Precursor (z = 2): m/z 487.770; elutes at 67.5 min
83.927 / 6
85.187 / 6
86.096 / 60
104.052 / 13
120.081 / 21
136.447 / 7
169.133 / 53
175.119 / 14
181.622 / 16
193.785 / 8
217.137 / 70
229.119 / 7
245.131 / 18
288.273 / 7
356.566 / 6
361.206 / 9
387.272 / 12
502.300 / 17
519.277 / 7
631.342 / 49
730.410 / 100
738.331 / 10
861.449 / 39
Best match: IMVEDIVR
ID confidence: firm
Modified residues: none
Molecular formula: C42H75N11O13S
Calculated mass: 973.5267 Da
Intensity explained: 72%
Bond coverage: 6 of 7
Observed mass: 973.525 Da
Peak annotations:
86.096 → imm L/I
104.052 → imm M
175.119 → y(1)
217.137 → a(2)
229.119 → internal-VE
245.131 → b(2)
387.272 → y(3)
502.300 → y(4)
631.342 → y(5)
730.410 → y(6)
861.449 → y(7)

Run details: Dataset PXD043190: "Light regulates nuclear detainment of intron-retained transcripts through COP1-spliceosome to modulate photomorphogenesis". The sample under study is from Arabidopsis thaliana. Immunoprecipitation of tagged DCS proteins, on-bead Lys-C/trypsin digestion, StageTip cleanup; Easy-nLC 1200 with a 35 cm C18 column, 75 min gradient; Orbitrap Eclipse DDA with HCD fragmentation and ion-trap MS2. Sample details: genotype: DCS1 overexpression (YFP tag); treatment: immunoprecipitation bait DCS1 (YFP tag). The protease used was trypsin. The method of fragmentation was HCD.